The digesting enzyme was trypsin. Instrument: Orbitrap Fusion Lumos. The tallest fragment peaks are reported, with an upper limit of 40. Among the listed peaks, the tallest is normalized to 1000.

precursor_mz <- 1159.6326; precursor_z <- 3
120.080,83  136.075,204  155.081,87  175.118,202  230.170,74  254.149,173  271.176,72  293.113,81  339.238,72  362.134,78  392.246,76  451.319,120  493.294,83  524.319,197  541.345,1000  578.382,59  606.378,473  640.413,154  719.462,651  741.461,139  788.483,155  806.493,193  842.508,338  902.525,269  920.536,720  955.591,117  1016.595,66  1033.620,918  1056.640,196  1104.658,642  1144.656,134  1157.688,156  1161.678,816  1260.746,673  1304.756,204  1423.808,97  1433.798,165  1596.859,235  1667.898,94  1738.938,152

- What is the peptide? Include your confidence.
  [TMTpro]-STLLSNLAGVYSEVAAYEFTTLTTVPGVIR (prob. 99%)

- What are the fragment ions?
  175.118 y1 +R | 541.345 y5 | 271.176 y5 2+ | 640.413 y6 +V | 741.461 y7 +T | 842.508 y8 +T | 955.591 y9 +L | 1056.640 y10 +T | 1157.688 y11 +T | 1304.756 y12 +F | 1433.798 y13 +E | 1596.859 y14 +Y | 1667.898 y15 +A | 392.246 b1 +[TMTpro]-S | 493.294 b2 +T | 606.378 b3 +L | 719.462 b4 +L | 806.493 b5 +S | 920.536 b6 +N | 1033.620 b7 +L | 1104.658 b8 +A | 1161.678 b9 +G | 1260.746 b10 +V | 1423.808 b11 +Y | 1738.938 b14 +SEV | 524.319 y5-NH3 | 788.483 b5-H2O | 902.525 b6-H2O | 1016.595 b7-NH3 | 1144.656 b9-NH3 | 578.382 a3 | 155.081 int(PG) | 254.149 int(VPG) | 293.113 int(YE) | 120.080 immonium F | 136.075 immonium Y

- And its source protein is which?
  Developmentally-regulated GTP-binding protein 1 (Drg1, P32233), residues 78 to 107.

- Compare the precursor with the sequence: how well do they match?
  The mass error is -0.4 ppm, as the calculated m/z is 1159.6331.

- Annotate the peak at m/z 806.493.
  That peak, m/z 806.493, is b5: the first 5 residues (STLLS), charge 1+.